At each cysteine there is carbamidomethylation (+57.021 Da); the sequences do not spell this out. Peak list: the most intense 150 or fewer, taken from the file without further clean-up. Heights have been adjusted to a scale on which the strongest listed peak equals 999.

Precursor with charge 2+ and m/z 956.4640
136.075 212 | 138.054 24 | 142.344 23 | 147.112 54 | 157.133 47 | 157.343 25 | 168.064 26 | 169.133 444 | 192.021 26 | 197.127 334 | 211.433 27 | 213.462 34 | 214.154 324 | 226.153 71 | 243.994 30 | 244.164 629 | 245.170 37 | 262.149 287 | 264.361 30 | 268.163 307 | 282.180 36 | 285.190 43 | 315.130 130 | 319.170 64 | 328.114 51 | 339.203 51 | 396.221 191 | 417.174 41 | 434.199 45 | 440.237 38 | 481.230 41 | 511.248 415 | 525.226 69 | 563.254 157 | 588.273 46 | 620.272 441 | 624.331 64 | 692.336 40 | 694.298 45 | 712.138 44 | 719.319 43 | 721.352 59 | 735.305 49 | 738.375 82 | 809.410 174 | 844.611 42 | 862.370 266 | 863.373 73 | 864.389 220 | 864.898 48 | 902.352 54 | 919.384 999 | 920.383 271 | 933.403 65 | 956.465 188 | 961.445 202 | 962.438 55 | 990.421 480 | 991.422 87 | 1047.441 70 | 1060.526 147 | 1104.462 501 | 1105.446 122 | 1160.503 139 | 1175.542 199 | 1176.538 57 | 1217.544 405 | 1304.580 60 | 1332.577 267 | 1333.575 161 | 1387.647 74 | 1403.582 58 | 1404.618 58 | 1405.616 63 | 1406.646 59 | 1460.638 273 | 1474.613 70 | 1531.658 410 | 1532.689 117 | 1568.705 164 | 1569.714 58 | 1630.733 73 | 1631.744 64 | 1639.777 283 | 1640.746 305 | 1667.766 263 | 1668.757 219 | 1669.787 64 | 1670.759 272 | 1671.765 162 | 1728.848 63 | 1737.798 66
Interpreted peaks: 319.170 y3 | 434.199 y4 | 620.272 y5 | 735.305 y6 | 919.384 y8 | 990.421 y9 | 1104.462 y10 | 1217.544 y11 | 1332.577 y12 | 1460.638 y13 | 1531.658 y14 | 1630.733 y15 | 864.389 y16++ | 282.180 b3 | 417.174 y4-NH3 | 902.352 y8-NH3 | 157.133 a2 | 268.163 internal PVA | 315.130 internal AQD | 396.221 internal PVAQ | 511.248 internal PVAQD | 624.331 internal PVAQDL | 864.898 y16++ isotope | 920.383 y8 isotope | 991.422 y9 isotope | 1333.575 y12 isotope | 1631.744 y15 isotope
Peptide call: AIPVAQDLNAPSDWDSRG, probability 0.99
Mods: none
Formula: C82H126N24O29
Calculated monoisotopic mass: 1910.9123 Da
Precursor mass error: +0.6 ppm
Protein's organism: Homo sapiens

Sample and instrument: This one is from Homo sapiens. Sample conditions: material: urine; method: MStern blot, Q Exactive, 75 min gradient, DDA. Method used for fragmentation: HCD.